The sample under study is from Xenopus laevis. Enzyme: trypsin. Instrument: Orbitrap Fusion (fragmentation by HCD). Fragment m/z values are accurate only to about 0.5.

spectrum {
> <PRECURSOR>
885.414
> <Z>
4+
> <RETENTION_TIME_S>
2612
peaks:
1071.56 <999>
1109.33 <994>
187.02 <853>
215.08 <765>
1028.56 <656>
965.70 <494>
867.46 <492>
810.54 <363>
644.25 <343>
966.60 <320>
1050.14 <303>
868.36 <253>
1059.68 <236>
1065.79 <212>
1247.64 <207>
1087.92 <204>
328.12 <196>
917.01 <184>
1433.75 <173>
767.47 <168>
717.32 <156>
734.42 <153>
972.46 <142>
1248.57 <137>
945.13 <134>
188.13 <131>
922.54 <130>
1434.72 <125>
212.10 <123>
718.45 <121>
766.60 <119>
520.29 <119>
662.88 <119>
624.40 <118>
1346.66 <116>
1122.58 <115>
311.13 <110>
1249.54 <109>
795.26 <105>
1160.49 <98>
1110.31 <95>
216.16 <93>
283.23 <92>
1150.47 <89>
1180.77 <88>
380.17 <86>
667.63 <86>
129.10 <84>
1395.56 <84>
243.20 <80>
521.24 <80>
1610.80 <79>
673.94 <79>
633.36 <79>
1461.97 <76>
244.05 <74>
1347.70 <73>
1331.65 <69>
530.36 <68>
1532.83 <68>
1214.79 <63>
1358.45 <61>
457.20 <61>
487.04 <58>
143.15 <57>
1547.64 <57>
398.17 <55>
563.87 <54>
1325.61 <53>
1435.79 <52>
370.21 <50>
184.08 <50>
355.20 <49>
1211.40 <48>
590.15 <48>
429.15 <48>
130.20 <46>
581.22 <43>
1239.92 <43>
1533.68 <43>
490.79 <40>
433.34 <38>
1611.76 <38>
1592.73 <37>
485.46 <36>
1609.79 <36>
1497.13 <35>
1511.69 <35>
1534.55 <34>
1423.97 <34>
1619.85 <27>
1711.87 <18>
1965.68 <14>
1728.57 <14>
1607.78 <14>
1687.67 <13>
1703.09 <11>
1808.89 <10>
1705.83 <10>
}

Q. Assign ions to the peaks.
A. a(2) = 187.02, b(2) = 215.08, b(3) = 328.12, y(5) = 433.34, b(4) = 457.20, y(10) 2+ = 487.04, y(6) = 520.29, y(11) 2+ = 530.36, y(13) 2+ = 624.40, y(7) = 633.36, y(20) 3+ = 644.25, y(14) 2+ = 673.94, y(8)-NH3 or y(15) 2+ = 717.32, y(8) = 734.42, y(17) 2+ = 810.54, y(19) 2+ = 917.01, y(20) 2+ = 965.70, y(10) = 972.46, y(31) 3+ = 1028.56, y(11) = 1059.68, y(32) 3+ = 1071.56, y(33) 3+ = 1109.33, b(34) 3+ = 1122.58, y(12) = 1160.49, y(13) = 1247.64, y(13) 13C = 1248.57, y(27)-H2O 2+ = 1331.65, y(14) = 1346.66, y(14) 13C = 1347.70, y(15) = 1433.75, y(15) 13C = 1434.72, y(16) = 1532.83, y(16) 13C = 1533.68, b(15)-NH3 = 1592.73, b(15) = 1609.79, b(32) 2+ = 1610.80, y(17) = 1619.85

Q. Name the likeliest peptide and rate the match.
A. TLLEGEESRM(ox)SGECAPNVSVSVSTSHTTISGGGSR
Est. probability: 0.99